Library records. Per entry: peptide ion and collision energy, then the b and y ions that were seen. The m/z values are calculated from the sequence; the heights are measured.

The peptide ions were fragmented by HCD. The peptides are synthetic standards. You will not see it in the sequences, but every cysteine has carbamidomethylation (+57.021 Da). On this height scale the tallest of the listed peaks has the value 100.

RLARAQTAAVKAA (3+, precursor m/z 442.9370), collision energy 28
161.092 27 [y2] / 249.169 1 [b4^2] / 265.668 1 [y6^2] / 289.187 6 [y3] / 348.717 1 [b6^2] /
388.255 1 [y4] / 399.241 1 [b7^2] / 434.759 2 [b8^2] / 459.293 1 [y5] / 470.278 24 [b9^2] /
519.812 100 [b10^2] / 530.330 1 [y6] / 568.368 1 [b5] / 583.859 82 [b11^2] / 585.851 1 [y12^2] /
619.378 1 [b12^2] / 631.377 1 [y7] / 939.548 1 [b9]

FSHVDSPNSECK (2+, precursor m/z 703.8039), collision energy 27
147.113 4 [y1] / 235.108 1 [b2] / 307.143 15 [y2] / 372.167 36 [b3] / 436.186 2 [y3] /
471.235 19 [b4] / 523.218 3 [y4] / 586.262 11 [b5] / 586.754 100 [y10^2] / 630.270 22 [y11^2] /
637.261 1 [y5] / 673.294 6 [b6] / 734.314 15 [y6] / 821.346 20 [y7] / 884.390 1 [b8] /
936.373 55 [y8] / 971.422 2 [b9] / 1035.441 33 [y9] / 1100.464 8 [b10] / 1172.500 3 [y10] /
1260.495 3 [b11]

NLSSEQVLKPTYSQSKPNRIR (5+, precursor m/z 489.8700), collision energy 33
175.119 14 [y1] / 228.134 16 [b2] / 328.204 5 [y5^2] / 435.767 15 [y7^2] / 482.932 33 [y12^3] /
499.796 8 [y8^2] / 525.630 14 [y13^3] / 543.312 21 [y9^2] / 596.348 7 [y15^3] / 624.844 12 [y10^2] /
639.034 11 [y16^3] / 675.368 16 [y11^2] / 682.048 9 [y17^3] / 711.059 13 [y18^3] / 723.894 100 [y12^2] /
740.069 5 [y19^3] / 787.942 12 [y13^2] / 844.484 16 [y14^2] / 894.018 5 [y15^2]

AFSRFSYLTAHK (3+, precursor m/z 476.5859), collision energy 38
147.113 31 [y1] / 219.113 16 [b2] / 228.632 3 [y4^2] / 284.172 100 [y2] / 285.174 12 [y5^2] /
306.145 2 [b3] / 355.209 31 [y3] / 456.257 72 [y4] / 462.246 18 [b4] / 561.806 3 [y9^2] /
569.341 35 [y5] / 605.322 41 [y10^2] / 609.314 8 [b5] / 678.857 16 [y11^2] / 696.346 44 [b6] /
732.404 7 [y6] / 819.436 7 [y7] / 859.410 37 [b7] / 966.504 5 [y8] / 972.494 3 [b8] /
1073.542 26 [b9]

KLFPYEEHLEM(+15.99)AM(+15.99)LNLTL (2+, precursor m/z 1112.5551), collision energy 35
132.102 7 [y1] / 233.150 19 [y2] / 242.186 27 [b2] / 389.255 100 [b3] / 579.303 11 [b9^2] /
643.824 36 [b10^2] / 649.371 8 [b5] / 717.342 51 [b11^2] / 752.861 62 [b12^2] / 778.413 14 [b6] /
826.378 47 [b13^2] / 882.920 9 [b14^2] / 907.456 21 [b7] / 939.942 21 [b15^2] / 996.484 7 [b16^2] /
1044.515 23 [b8] / 1157.599 25 [b9] / 1286.642 19 [b10]

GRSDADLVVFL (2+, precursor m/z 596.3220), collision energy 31
132.102 7 [y1] / 279.170 59 [y2] / 358.172 7 [b7^2] / 407.706 10 [b8^2] / 416.189 4 [b4] /
602.253 18 [b6] / 715.337 48 [b7] / 814.405 100 [b8] / 913.474 78 [b9] / 1060.542 6 [b10]

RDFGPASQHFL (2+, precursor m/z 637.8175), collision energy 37
132.102 4 [y1] / 272.135 6 [b2] / 279.170 7 [y2] / 287.143 6 [b5^2] / 322.661 5 [b6^2] /
366.177 8 [b7^2] / 416.229 9 [y3] / 476.225 18 [b4] / 498.736 17 [b9^2] / 572.270 4 [b10^2] /
644.315 16 [b6] / 731.347 19 [b7] / 859.406 100 [b8] / 996.465 9 [b9]

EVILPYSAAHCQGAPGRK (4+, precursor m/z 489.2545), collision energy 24
147.113 1 [y1] / 229.118 3 [b2] / 229.148 1 [y4^2] / 342.202 1 [b3] / 413.872 1 [y12^3] /
437.222 1 [y8^2] / 455.286 1 [b4] / 457.288 3 [y4] / 468.226 2 [y13^3] / 500.577 100 [y14^3] /
505.751 1 [y9^2] / 528.325 1 [y5] / 538.272 17 [y15^3] / 541.270 1 [y10^2] / 552.339 1 [b5] /
575.967 1 [y16^3] / 576.788 2 [y11^2] / 585.347 1 [y6] / 603.302 1 [b17^3] / 620.304 11 [y12^2] /
621.303 2 [b11^2] / 701.836 5 [y13^2] / 713.405 1 [y7] / 713.843 1 [b13^2] / 750.362 8 [y14^2] /
806.904 1 [y15^2] / 873.436 1 [y8]

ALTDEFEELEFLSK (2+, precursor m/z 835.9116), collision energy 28
147.113 23 [y1] / 185.128 87 [b2] / 234.145 48 [y2] / 286.176 24 [b3] / 347.229 33 [y3] /
401.203 15 [b4] / 494.297 56 [y4] / 530.246 23 [b5] / 623.340 45 [y5] / 736.424 57 [y6] /
743.851 14 [y12^2] / 806.357 15 [b7] / 865.467 59 [y7] / 994.509 88 [y8] / 1141.578 100 [y9] /
1270.620 28 [y10] / 1385.647 41 [y11] / 1486.695 71 [y12]

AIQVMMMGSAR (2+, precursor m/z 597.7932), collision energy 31
175.119 32 [y1] / 185.128 24 [b2] / 313.187 46 [b3] / 333.188 4 [y3] / 390.210 25 [y4] /
412.255 15 [b4] / 521.250 32 [y5] / 543.296 5 [b5] / 652.291 54 [y6] / 783.331 100 [y7] /
882.399 72 [y8] / 1010.458 40 [y9]